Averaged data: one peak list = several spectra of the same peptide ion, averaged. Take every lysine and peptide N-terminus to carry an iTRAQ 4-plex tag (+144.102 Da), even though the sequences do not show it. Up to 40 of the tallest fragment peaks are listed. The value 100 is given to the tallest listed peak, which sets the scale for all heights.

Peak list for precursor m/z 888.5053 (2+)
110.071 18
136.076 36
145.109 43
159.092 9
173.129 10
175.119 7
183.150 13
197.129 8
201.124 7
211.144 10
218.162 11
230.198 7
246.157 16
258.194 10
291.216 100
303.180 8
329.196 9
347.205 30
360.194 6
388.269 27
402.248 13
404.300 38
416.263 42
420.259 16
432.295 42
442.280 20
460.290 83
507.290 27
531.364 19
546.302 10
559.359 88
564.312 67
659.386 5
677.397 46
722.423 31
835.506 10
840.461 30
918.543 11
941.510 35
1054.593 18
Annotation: y1 = 291.216, y2 = 420.259, y3 = 507.290, y4 = 564.312, y5 = 677.397, y6 = 840.461, y7 = 941.510, y8 = 1054.593, b1 = 246.157, b2 = 347.205, b3 = 460.290, b4 = 559.359, b5 = 722.423, b6 = 835.506, y2-H2O = 402.248, y4-H2O = 546.302, y5-H2O = 659.386, b2-H2O = 329.196, b3-H2O = 442.280, b7-H2O = 918.543, a1 = 218.162, a3 = 432.295, a4 = 531.364, immonium Y = 136.076, tag ion = 145.109
Candidates, best first:
1. TTLVYLTYLGSEK	confident
Modified residues: only the fixed ones | Calculated mass: 1774.9960 Da | Backbone bonds with an ion: 12 of 12

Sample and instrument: The sample derives from Plasmodium falciparum. Ions fragmented via HCD.